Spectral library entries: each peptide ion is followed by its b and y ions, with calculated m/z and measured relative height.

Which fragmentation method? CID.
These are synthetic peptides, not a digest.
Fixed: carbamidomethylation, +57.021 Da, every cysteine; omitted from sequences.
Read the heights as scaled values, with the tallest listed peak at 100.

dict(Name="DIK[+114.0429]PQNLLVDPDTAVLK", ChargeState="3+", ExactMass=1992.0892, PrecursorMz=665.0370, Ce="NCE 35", mzs=[229.12,260.20,359.27,372.22,405.71,429.73,430.30,462.25,471.26,479.27,518.79,531.35,535.81,568.31,592.35,625.84,646.38,649.37,696.37,713.40,731.88,743.43,761.93,782.40,810.41,817.92,858.46,867.46,883.00,923.49,957.53,1036.58,1070.61,1135.65,1183.69,1250.67], intensities=[7,3,1,33,1,6,6,31,100,13,76,4,17,36,5,26,8,6,6,1,1,66,80,3,6,4,98,6,32,17,89,14,19,3,1,4], assignment=["b2","y2","y3","y7^2","b6^2","y8^2","y4","b7^2","b3","y9^2","b8^2","y5","y10^2","b4","y11^2","b10^2","y6","y12^2","b5","y13^2","b12^2","y7","y14^2","b13^2","b6","b14^2","y8","b15^2","y15^2","b7","y9","b8","y10","b9","y11","b10"])

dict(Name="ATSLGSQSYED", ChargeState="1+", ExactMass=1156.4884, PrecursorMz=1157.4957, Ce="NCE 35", mzs=[513.18,517.26,641.24,645.32,728.27,732.35,785.29,895.42,898.38,985.41,1024.46,1086.46], intensities=[4,2,21,37,11,29,44,55,71,77,100,4], assignment=["y4","b6","y5","b7","y6","b8","y7","b9","y8","y9","b10","y10"])

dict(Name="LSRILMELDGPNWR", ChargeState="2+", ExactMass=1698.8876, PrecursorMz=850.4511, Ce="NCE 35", mzs=[357.22,470.31,572.29,583.39,613.33,629.32,714.43,744.34,750.39,793.91,843.48,857.43,956.56,986.47,1071.59,1117.51,1128.61,1230.59,1339.70,1343.68,1525.78], intensities=[2,1,2,1,2,93,3,4,1,5,5,2,3,2,100,3,8,2,2,2,2], assignment=["b3","b4","y4","b5","b11^2","y5","b6","y6","y12^2","y13^2","b7","y7","b8","y8","b9","y9","b10","y10","b12","y11","b13"])

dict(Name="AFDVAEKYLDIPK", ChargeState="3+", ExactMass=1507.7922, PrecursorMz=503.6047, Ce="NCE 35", mzs=[219.11,244.17,334.14,357.25,374.72,433.21,438.76,462.73,472.28,519.27,538.80,576.78,585.36,588.34,633.29,645.85,719.38,748.42,761.38,924.45], intensities=[8,2,5,5,1,2,2,1,6,1,13,2,3,10,2,100,20,2,1,1], assignment=["b2","y2","b3","y3","y6^2","b4","y7^2","b8^2","y4","b9^2","y9^2","b10^2","y5","y10^2","b6","y11^2","y12^2","y6","b7","b8"])

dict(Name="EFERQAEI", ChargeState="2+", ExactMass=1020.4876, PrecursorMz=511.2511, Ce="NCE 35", mzs=[261.14,277.12,373.20,381.18,406.16,445.70,446.73,745.38,761.36,890.40,892.45], intensities=[23,3,3,14,2,100,4,6,78,95,2], assignment=["y2","b2","y6^2","b6^2","b3","b7^2","y7^2","y6","b6","b7","y7"])

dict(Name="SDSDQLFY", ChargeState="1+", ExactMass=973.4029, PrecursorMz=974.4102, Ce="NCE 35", mzs=[405.13,533.18,570.29,646.27,772.35,793.34], intensities=[2,7,2,40,2,100], assignment=["b4","b5","y4","b6","y6","b7"])

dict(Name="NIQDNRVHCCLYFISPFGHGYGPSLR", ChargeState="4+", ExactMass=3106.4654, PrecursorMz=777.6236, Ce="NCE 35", mzs=[356.19,443.73,471.22,472.29,489.25,529.31,545.78,569.26,574.26,585.26,594.30,604.31,637.82,640.97,649.28,673.32,692.37,694.36,705.82,711.00,722.34,741.36,749.39,756.69,767.89,787.35,789.71,806.04,840.43,841.74,849.43,860.89,879.76,886.45,905.97,917.43,940.76,943.47,960.95,977.49,978.46,985.98,998.48,1066.00,1083.01,1090.54,1111.52,1134.53,1187.60,1274.63,1387.71], intensities=[2,7,2,5,4,11,1,8,1,3,13,6,18,3,10,3,16,13,11,7,5,4,35,10,16,12,2,10,9,4,25,11,20,5,9,15,3,7,100,8,5,10,1,12,3,3,11,2,9,5,2], assignment=["b3","y8^2","b4","y4","b8^2","y5","y10^2","b9^2","b13^3","b5","y11^2","y16^3","y12^2","b15^3","b10^2","b16^3","y6","y13^2","b11^2","y18^3","b17^3","b6","y7","y19^3","y14^2","b12^2","y20^3","b20^3","b7","y21^3","y15^2","b13^2","y22^3","y8","y16^2","b14^2","b24^3","y9","b15^2","b8","b25^3","y17^2","y25^3","y18^2","b17^2","y10","b18^2","y19^2","y11","y12","y13"])